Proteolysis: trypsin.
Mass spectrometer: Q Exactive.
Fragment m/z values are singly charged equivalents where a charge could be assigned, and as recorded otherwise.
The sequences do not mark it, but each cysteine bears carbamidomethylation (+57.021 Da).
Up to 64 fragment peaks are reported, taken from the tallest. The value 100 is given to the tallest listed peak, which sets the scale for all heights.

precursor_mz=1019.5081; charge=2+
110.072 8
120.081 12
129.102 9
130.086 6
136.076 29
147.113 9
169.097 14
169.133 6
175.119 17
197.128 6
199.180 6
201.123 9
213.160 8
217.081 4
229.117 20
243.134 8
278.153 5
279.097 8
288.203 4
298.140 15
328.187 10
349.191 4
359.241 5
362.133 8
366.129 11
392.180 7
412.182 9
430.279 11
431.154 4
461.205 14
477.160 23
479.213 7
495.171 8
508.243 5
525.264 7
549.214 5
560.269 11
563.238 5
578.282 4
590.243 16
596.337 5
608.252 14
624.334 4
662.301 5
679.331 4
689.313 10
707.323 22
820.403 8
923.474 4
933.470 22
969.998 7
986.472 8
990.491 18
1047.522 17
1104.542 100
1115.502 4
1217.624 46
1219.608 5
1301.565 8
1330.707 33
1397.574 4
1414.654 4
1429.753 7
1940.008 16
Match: VPAENLLGEEGQGFTFAMK - high, 90%
Chemical formula: C91H140N22O29S
Calculated monoisotopic mass: 2036.9877 Da
Precursor mass error: +6.8 ppm
Bonds covered: 8 of 18
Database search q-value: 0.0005
Order not shown by the fragments: V1-P2, A3-L6, G8-E9, G11-F16
Annotated peaks: {"y1+": 147.113, "y2+": 278.153, "y3+": 349.191, "y9+": 986.472, "y10+": 1115.502, "y12+": 1301.565, "y13+": 1414.654, "b2+": 197.128, "b6+": 624.334, "b9+": 923.474, "y1-H2O+": 129.102, "y1-NH3+": 130.086, "b12-H2O+": 1219.608, "a2+": 169.133, "a6+": 596.337, "Imm-F": 120.081}